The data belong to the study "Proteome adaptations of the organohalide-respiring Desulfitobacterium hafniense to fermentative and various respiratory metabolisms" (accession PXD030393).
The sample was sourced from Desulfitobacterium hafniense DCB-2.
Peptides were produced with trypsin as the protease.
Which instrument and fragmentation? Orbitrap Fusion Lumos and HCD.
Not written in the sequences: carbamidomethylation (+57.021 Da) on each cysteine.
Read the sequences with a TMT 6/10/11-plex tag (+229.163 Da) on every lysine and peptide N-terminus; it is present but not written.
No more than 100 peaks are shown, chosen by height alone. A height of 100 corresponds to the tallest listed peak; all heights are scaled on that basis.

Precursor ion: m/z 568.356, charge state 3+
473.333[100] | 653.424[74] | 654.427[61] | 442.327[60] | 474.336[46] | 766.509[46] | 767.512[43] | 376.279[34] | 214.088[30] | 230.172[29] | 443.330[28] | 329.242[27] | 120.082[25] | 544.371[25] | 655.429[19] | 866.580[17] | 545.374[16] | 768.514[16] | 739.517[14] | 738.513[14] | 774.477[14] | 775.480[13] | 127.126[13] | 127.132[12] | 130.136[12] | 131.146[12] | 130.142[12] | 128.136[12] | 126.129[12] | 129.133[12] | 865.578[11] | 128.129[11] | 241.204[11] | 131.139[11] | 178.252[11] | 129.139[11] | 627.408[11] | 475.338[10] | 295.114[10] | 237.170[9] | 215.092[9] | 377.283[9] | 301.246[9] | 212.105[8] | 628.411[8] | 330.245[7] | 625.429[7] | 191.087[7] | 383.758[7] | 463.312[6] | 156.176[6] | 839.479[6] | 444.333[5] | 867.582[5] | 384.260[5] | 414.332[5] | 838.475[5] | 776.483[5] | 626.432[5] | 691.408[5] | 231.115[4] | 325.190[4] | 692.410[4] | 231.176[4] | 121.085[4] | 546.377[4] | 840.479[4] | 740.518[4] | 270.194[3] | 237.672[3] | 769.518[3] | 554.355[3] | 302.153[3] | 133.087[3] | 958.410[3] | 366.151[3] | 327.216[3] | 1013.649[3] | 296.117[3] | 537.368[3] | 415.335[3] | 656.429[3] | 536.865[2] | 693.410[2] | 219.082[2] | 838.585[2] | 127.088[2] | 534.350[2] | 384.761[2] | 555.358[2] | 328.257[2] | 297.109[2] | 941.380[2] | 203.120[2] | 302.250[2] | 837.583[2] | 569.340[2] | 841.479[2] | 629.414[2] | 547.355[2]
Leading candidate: VIPNLVFM[Oxidation]APK (secure, 99%)
Molecular formula: C75[13C]8H137N15[15N]2O18S
Calculated mass: 1702.0257 Da
Bond coverage: 9 of 10
Taxon: Desulfitobacterium hafniense
Precursor neutral mass: 1702.046 Da
Fragment annotation: 473.333 [y2], 653.424 [b4], 654.427 [b4+i], 442.327 [b2], 474.336 [y2+i], 766.509 [b5], 767.512 [b5+i], 376.279 [y1], 230.172 [whole tag], 443.330 [b2+i], 329.242 [b1], 120.082 [F immonium], 544.371 [y3], 655.429 [b4+2i], 545.374 [y3+i], 768.514 [b5+2i], 738.513 [a5], 774.477 [y5-CH4SO], 775.480 [y5-CH4SO+i], 127.126 [reporter ion], 127.132 [reporter ion], 130.136 [reporter ion], 131.146 [reporter ion], 130.142 [reporter ion], 128.136 [reporter ion], 126.129 [reporter ion], 129.133 [reporter ion], 865.578 [b6], 128.129 [reporter ion], 131.139 [reporter ion], 129.139 [reporter ion], 627.408 [y4-CH4SO], 475.338 [y2+2i], 295.114 [internal-FM[Oxidation]], 237.170 [y2^2], 377.283 [y1+i], 301.246 [a1], 212.105 [internal-PN], 628.411 [y4-CH4SO+i], 330.245 [b1+i], 625.429 [a4], 191.087 [internal-M[Oxidation]A-CO], 444.333 [b2+2i], 414.332 [a2], 838.475 [y5], 776.483 [y5-CH4SO+2i], 626.432 [a4+i], 691.408 [y4], 325.190 [internal-IPN], 692.410 [y4+i], 231.176 [whole tag+i], 121.085 [F immonium+i], 546.377 [y3+2i], 237.672 [y2^2+i], 769.518 [b5+3i], 366.151 [internal-FM[Oxidation]A], 296.117 [internal-FM[Oxidation]+i], 415.335 [a2+i], 656.429 [b4+3i], 693.410 [y4+2i], 219.082 [internal-M[Oxidation]A], 302.250 [a1+i], 837.583 [a6], 629.414 [y4-CH4SO+2i]